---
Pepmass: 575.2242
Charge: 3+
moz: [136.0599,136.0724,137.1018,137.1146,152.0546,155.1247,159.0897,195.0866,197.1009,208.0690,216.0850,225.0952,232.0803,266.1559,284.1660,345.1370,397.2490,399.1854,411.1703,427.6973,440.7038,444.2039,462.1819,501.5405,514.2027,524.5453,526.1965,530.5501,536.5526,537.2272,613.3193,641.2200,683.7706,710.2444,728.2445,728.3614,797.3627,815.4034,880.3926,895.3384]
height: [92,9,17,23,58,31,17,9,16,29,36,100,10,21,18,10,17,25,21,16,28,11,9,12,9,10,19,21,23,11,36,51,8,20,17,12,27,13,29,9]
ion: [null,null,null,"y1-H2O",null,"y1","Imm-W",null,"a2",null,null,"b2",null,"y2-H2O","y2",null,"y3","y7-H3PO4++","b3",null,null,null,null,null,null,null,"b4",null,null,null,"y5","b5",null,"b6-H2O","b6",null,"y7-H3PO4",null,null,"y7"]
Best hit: SHWDDSTS[Phospho]DSELEK[Label:13C(6)15N(2)], probable, 95%
Molecular formula: C61[13C]6H99N16[15N]2O33P
Intensity explained: 49%
Taxon: Homo sapiens
Measured neutral mass: 1722.651 Da
Order taken from the database: S1-H2, S8-D9, S10-E11

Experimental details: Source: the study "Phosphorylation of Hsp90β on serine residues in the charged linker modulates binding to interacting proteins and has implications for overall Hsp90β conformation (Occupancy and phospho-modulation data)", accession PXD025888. Sample from Homo sapiens. Measurements were performed with Orbitrap Fusion as the instrument.